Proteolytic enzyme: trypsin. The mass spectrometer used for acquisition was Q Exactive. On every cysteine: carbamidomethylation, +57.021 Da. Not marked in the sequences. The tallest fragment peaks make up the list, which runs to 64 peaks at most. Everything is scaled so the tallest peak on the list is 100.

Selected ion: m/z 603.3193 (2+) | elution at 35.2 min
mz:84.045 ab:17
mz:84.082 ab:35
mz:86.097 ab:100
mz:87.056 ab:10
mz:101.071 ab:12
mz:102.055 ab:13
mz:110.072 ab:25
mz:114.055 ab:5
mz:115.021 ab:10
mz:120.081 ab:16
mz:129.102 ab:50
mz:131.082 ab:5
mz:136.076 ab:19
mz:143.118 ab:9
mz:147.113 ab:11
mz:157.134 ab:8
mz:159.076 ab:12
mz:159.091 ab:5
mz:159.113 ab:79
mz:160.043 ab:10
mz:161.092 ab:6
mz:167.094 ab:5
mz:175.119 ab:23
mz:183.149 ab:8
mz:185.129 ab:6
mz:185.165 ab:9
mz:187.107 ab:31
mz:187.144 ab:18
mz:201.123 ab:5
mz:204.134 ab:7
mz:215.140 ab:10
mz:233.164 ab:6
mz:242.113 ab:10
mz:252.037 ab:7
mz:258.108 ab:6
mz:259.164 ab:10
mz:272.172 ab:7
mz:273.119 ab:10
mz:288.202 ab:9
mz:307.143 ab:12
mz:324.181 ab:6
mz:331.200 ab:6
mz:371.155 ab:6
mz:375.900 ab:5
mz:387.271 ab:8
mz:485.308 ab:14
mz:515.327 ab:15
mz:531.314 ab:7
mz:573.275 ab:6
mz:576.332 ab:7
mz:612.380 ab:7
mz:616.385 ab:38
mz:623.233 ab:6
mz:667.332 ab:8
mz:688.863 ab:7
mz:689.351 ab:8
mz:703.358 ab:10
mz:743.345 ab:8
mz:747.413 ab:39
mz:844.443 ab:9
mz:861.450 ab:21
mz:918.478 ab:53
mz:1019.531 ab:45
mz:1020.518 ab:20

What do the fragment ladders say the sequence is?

From precursor m/z 603.3193 and charge 2+, the neutral mass comes to 1204.624 Da.

In the y series, reading runs from the C-terminus and begins at water plus a proton (19.018):
y1 175.119: +156.101 = R
y2 288.202: +113.083 = L/I
y3 387.271: +99.069 = V
y4 515.327: +128.056 = Q
y5 616.385: +101.058 = T
y6 747.413: +131.028 = M
y7 861.450: +114.037 = N
y8 918.478: +57.028 = G
y9 1019.531: +101.053 = T
The whole peptide (MH+) lies 186.10 above the last y ion, matching a gap that may be S + V (this step gives no order)

Combined: <186.10>TGNMTQVLR. These steps give only the mass of each gap. I and L are not distinguished.

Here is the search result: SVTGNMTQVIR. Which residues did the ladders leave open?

SV weighs 186.100, for the gap of 186.10.
The peptide's calculated mass is 1204.623 Da.

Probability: 99%
Fragment ions:
86.097 imm(L/I)
159.113 a2
918.478 y8
1019.531 y9
747.413 y6
616.385 y5
187.107 b2
175.119 y1
861.450 y7
84.045 imm(Q-NH3)
515.327 y4
159.076 int TG
101.071 imm(Q)
87.056 imm(N)
273.119 int TGN
844.443 y7-NH3
288.202 y2
387.271 y3
201.123 int VT
131.082 int TG-CO